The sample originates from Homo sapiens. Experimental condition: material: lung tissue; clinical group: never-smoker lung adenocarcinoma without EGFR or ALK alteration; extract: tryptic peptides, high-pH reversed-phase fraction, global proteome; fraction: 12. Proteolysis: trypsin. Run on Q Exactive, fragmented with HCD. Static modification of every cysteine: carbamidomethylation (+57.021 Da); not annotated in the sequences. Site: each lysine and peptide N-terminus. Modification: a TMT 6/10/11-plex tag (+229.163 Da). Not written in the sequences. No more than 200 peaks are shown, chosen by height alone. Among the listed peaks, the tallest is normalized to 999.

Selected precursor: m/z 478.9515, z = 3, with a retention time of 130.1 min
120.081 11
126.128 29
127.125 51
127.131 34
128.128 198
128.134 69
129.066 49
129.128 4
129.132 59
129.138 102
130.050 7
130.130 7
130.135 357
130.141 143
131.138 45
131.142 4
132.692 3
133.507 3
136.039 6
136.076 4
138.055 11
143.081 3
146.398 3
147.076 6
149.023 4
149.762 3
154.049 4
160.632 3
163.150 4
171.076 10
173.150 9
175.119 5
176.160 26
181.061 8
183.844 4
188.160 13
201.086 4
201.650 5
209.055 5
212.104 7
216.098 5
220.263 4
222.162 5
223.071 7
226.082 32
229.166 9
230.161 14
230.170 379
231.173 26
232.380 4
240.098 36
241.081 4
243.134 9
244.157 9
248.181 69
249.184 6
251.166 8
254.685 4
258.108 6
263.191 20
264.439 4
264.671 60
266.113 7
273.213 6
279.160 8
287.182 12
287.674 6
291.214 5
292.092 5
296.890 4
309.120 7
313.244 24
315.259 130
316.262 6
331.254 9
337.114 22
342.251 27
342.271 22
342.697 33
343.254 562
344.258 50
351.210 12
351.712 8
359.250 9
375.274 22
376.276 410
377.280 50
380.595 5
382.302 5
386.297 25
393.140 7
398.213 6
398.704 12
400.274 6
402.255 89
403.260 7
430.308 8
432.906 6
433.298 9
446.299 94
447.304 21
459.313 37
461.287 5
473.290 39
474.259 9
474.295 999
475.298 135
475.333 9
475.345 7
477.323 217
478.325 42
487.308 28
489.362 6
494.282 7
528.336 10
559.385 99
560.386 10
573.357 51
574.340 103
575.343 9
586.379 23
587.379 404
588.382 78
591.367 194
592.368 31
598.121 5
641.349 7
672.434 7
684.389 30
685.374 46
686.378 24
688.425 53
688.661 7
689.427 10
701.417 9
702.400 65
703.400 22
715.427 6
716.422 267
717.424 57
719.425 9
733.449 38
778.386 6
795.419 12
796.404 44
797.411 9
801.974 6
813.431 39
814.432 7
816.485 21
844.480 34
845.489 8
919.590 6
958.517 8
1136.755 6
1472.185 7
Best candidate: LMIEQNTK, probability 99%
PTMs: only the fixed ones
Molecular formula: C57[13C]8H113N13[15N]2O18S
Monoisotopic mass: 1433.8318 Da
Share of listed intensity explained: 82%
From protein: Alpha-1-antitrypsin (SERPINA1, P01009)
Organism: Homo sapiens
Measured neutral mass: 1433.833 Da
Ion assignments:
474.30	b2
343.25	b1
376.28	y1
587.38	b3
230.17	tag ion
130.14	reporter ion
716.42	b4
477.32	y2
128.13	reporter ion
591.37	y3
130.14	reporter ion
475.30	b2 iso1
315.26	a1
574.34	y3-17
129.14	reporter ion
559.39	a3
446.30	a2
588.38	b3 iso1
128.13	reporter ion
702.40	y4-17
129.13	reporter ion
717.42	b4 iso1
688.43	a4
573.36	y3-18
127.13	reporter ion
377.28	y1 iso1
344.26	b1 iso1
131.14	reporter ion
478.33	y2 iso1
459.31	y2-18
240.10	internal EQ-18
127.13	reporter ion
844.48	b5
592.37	y3 iso1
126.13	reporter ion
231.17	tag ion iso1
703.40	y4-17 iso1
447.30	a2 iso1
816.49	a5
230.16	y2-18^2+
287.18	y3-18^2+
351.21	y4-18^2+
560.39	a3 iso1
689.43	a4 iso1
575.34	y3-17 iso1
243.13	internal IE
359.25	y1-17
719.43	y4
701.42	y4-18
845.49	b5 iso1
958.52	b6
351.71	y4-18^2+ iso1
130.13	reporter ion
287.67	y3-17^2+
316.26	a1 iso1
258.11	internal EQ
216.10	internal NT
129.13	reporter ion
131.14	reporter ion